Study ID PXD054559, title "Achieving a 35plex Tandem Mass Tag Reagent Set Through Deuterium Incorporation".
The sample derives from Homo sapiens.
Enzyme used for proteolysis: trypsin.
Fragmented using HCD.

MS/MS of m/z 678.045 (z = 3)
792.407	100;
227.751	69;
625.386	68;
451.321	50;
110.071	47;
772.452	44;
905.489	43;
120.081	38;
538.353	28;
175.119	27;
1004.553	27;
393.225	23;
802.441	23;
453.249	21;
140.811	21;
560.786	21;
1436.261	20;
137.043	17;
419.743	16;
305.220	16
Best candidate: [TMTpro]-TEQELVAGQFSSK[TMTpro]
Confidence in the match: 99%
PTMs: a TMTpro tag on the N-terminus and a TMTpro tag on K13 | Matched intensity: 55% | Backbone bonds with an ion: 7 of 12 | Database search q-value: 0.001 | Source protein: Retroelement silencing factor 1 (RESF1, Q9HCM1) | Taxon: Homo sapiens | Measured neutral mass: 2031.113 Da | Order not shown by the fragments: T1-E4, A7-Q9
Fragment matches:
792.407	100 [b4];
227.751	69 [unassigned];
625.386	68 [y3];
451.321	50 [y1];
110.071	47 [unassigned];
772.452	44 [y4];
905.489	43 [b5];
120.081	38 [imm(F)];
538.353	28 [y2];
175.119	27 [unassigned];
1004.553	27 [b6];
393.225	23 [unassigned];
802.441	23 [unassigned];
453.249	21 [unassigned];
140.811	21 [unassigned];
560.786	21 [unassigned];
1436.261	20 [unassigned];
137.043	17 [unassigned];
419.743	16 [unassigned];
305.220	16 [unassigned]